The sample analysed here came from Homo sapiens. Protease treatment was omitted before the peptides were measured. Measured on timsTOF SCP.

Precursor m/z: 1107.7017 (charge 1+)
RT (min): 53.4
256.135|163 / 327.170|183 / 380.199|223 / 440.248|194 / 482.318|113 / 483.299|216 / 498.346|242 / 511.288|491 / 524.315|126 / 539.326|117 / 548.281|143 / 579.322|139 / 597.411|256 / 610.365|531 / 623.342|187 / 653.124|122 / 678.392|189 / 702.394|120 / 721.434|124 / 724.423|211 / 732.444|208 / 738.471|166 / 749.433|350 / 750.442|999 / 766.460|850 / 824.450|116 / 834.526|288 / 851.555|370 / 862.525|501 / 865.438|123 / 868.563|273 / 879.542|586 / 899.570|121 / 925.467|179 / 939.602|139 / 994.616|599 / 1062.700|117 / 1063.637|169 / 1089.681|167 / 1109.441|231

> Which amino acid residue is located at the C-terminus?
L/I, leucine or isoleucine.

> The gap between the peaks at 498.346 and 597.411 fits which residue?
The difference is 99.065, which corresponds to valine (V), residue mass 99.068.

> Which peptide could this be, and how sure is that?
APASALVRIPL - 99%

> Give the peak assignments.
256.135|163 [int. PAS] / 327.170|183 [b4] / 380.199|223 [b5-H2O] / 440.248|194 [int. PASAL] / 482.318|113 [?] / 483.299|216 [a6] / 498.346|242 [y4] / 511.288|491 [b6] / 524.315|126 [?] / 539.326|117 [int. PASALV] / 548.281|143 [?] / 579.322|139 [?] / 597.411|256 [y5] / 610.365|531 [b7] / 623.342|187 [?] / 653.124|122 [?] / 678.392|189 [?] / 702.394|120 [?] / 721.434|124 [?] / 724.423|211 [?] / 732.444|208 [?] / 738.471|166 [a8] / 749.433|350 [b8-NH3] / 750.442|999 [?] / 766.460|850 [b8] / 824.450|116 [?] / 834.526|288 [?] / 851.555|370 [a9] / 862.525|501 [b9-NH3] / 865.438|123 [?] / 868.563|273 [y8] / 879.542|586 [b9] / 899.570|121 [?] / 925.467|179 [?] / 939.602|139 [y9] / 994.616|599 [?] / 1062.700|117 [?] / 1063.637|169 [?] / 1089.681|167 [parent-H2O] / 1109.441|231 [?]

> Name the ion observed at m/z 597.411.
m/z 597.411, ion y5, the last 5 residues (VRIPL), charge 1+.